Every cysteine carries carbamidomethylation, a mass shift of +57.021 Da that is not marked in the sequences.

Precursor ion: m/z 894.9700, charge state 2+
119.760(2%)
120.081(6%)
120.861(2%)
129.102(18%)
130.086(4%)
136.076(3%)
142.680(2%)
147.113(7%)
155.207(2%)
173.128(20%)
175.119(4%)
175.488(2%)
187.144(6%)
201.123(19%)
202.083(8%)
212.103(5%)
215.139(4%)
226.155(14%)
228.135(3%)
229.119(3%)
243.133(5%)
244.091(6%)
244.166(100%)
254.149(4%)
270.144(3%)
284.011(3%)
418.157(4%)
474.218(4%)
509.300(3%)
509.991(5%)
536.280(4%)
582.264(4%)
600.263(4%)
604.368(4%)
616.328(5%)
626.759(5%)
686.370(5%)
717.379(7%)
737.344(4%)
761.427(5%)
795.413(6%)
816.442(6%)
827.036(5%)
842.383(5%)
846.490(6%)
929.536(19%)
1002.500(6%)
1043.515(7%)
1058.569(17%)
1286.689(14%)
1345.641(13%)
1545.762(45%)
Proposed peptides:
* SLSSQDLELVTKEDPK: 0.99
Elemental formula: C76H129N19O30
Calculated monoisotopic mass: 1787.9153 Da
Taxon: Homo sapiens
Precursor neutral mass: 1787.925 Da
Annotated peaks: y1-H2O (129.102) | y1-NH3 (130.086) | y1 (147.113) | a2 (173.128) | b2 (201.123) | int(LE-CO) (215.139) | y2-H2O (226.155) | int(DL) (229.119) | int(LE) (243.133) | int(QD) (244.091) | y2 (244.166) | b3-H2O (270.144) | int(SSQD) (418.157) | int(TKED) (474.218) | b6-H2O (600.263) | y5 (616.328) | y6 (717.379) | y7 (816.442) | b8-H2O (842.383) | y8 (929.536) | y9 (1058.569) | y11 (1286.689) | b14 (1545.762)

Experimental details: organism=Homo sapiens. Fragmentation mode: HCD.